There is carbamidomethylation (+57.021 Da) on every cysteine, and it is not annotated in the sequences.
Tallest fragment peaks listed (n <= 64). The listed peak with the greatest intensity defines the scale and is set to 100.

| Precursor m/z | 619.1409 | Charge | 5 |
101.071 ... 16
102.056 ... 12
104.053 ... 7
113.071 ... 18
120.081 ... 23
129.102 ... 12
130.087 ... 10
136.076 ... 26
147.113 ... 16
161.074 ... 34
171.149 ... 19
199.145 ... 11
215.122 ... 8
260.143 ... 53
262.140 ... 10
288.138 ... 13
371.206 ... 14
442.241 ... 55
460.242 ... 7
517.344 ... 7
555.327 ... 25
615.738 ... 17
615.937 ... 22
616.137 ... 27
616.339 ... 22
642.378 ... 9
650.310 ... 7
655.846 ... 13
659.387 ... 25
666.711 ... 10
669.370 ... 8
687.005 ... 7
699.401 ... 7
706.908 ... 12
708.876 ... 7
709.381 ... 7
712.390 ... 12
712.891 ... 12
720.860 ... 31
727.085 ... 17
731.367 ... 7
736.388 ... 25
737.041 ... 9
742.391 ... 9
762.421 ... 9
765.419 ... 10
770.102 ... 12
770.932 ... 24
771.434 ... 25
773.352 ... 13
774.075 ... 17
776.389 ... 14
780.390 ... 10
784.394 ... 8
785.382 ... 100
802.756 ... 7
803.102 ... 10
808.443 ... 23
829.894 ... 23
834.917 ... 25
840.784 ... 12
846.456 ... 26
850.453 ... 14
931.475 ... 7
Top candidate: RVDALNDEIRQLQQENRQLLNERIK [99%]
Modified residues: none
Error: +1.1 ppm
Cleavages seen: 15 of 24
Protein: Structural maintenance of chromosomes protein 3 (SMC3, Q9UQE7)
Species: Homo sapiens
Precursor neutral mass: 3090.668 Da
Stretches of unproven order: R1-D3, I9-Q11, N16-Q18, N21-I24
Matched peaks:
mz,ion
147.113,y1
659.387,y5
642.378,y10^2
706.908,y11^2
770.932,y12^2
727.085,y17^3
770.102,y18^3
808.443,y19^3
846.456,y20^3
371.206,b3
442.241,b4
555.327,b5
669.370,b6
784.394,b7
655.846,b11^2
712.390,b12^2
736.388,b18^3
774.075,b19^3
129.102,y1-H2O
130.087,y1-NH3
762.421,y12-NH3^2
120.081,b2-NH3^2
615.738,precursor-NH3^5
101.071,imm. Q
102.056,imm. E
615.937,precursor-NH3^5 iso1
616.137,precursor-NH3^5 iso2
616.339,precursor-NH3^5 iso3
712.891,b12^2 iso1
771.434,y12^2 iso1

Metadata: Sampled organism(s): Homo sapiens. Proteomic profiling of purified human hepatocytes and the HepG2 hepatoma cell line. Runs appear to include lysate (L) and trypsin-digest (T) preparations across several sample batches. The sample: method: Q Exactive, LC-MS/MS. Digestion: trypsin. How were the ions fragmented? By HCD.